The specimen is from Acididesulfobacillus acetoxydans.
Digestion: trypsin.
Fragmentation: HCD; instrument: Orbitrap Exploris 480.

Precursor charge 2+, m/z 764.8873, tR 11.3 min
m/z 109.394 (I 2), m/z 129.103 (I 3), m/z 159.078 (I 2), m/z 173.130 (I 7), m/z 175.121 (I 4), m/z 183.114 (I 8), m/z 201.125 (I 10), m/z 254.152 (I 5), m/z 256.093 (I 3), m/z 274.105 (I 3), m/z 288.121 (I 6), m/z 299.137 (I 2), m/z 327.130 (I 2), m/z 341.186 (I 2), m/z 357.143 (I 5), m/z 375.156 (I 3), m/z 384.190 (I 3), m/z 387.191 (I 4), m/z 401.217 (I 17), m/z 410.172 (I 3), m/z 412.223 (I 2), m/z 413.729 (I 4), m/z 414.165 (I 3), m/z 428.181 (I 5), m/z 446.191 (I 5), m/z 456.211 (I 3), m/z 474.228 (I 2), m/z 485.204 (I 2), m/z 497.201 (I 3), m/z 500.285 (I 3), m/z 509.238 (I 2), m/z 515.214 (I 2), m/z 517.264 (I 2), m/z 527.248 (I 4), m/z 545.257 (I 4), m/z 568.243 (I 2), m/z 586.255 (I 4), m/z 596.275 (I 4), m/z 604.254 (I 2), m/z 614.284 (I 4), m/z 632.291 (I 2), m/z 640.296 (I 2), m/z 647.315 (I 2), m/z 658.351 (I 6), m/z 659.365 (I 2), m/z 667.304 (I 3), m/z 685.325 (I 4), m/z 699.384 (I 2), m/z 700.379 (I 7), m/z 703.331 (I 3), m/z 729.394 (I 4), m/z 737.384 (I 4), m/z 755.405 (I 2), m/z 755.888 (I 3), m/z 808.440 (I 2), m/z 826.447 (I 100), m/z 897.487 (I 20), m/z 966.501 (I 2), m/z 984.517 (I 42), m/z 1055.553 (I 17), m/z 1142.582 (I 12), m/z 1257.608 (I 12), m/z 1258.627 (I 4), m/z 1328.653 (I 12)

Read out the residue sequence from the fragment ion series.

The uncharged mass of the precursor at m/z 764.8873 (2+) is 1527.760 Da.

y-ion series, C-terminus onward, starting at 19.018 (water plus a proton):
y1 175.121: +156.103 = R
y3 401.217: +226.096 = a gap that may be E + P (this step gives no order)
y4 500.285: +99.068 = V
y6 658.351: +158.066 = a gap that may be A + S, or G + T (this step gives no order)
y7 729.394: +71.043 = A
y8 826.447: +97.053 = P
y9 897.487: +71.040 = A
y10 984.517: +87.030 = S
y11 1055.553: +71.036 = A
y12 1142.582: +87.029 = S
y13 1257.608: +115.026 = D
y14 1328.653: +71.045 = A
Remaining mass between the last y ion and MH+: 200.11 = a gap that may be L/I + S, or T + V (this step gives no order)

For the b series, read from the N-terminus and start from a proton (1.007):
b2 201.125: +200.118 = a gap that may be L/I + S, or T + V (this step gives no order)
b 387.191: +186.066 = a gap that may be W, or A + D, or E + G (this step gives no order)
b 474.228: +87.037 = S
b 545.257: +71.029 = A
b 632.291: +87.034 = S
b 703.331: +71.040 = A

Result: [gap 200.118]ADSASAPA[gap 158.066]V[gap 226.096]R, incomplete where a mass is shown.

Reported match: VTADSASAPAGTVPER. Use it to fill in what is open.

The gap of 200.118 is VT, calculated 200.116.
The gap of 158.066 is GT, calculated 158.069.
The gap of 226.096 is PE, calculated 226.095.
Calculated mass 1527.753 Da; observed 1527.760 Da.

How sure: secure, 99%
Ions assigned: SA internal 159.078, a(2) 173.130, y(1) 175.121, b(2)-H2O 183.114, b(2) 201.125, b(3)-H2O 254.152, ADS-H2O internal 256.093, ADS internal 274.105, TAD internal 288.121, TADS internal 375.156, y(3)-NH3 384.190, b(4) 387.191, y(3) 401.217, y(8)^2 413.729, b(5)-H2O 456.211, b(5) 474.228, y(4) 500.285, a(6) 517.264, b(6)-H2O 527.248, b(6) 545.257, b(7)-H2O 614.284, b(7) 632.291, y(6) 658.351, b(8)-H2O 685.325, b(8) 703.331, y(7) 729.394, precursor-H2O^2 755.888, y(8)-H2O 808.440, y(8) 826.447, y(9) 897.487, y(10)-H2O 966.501, y(10) 984.517, y(11) 1055.553, y(12) 1142.582, y(13) 1257.608, y(14) 1328.653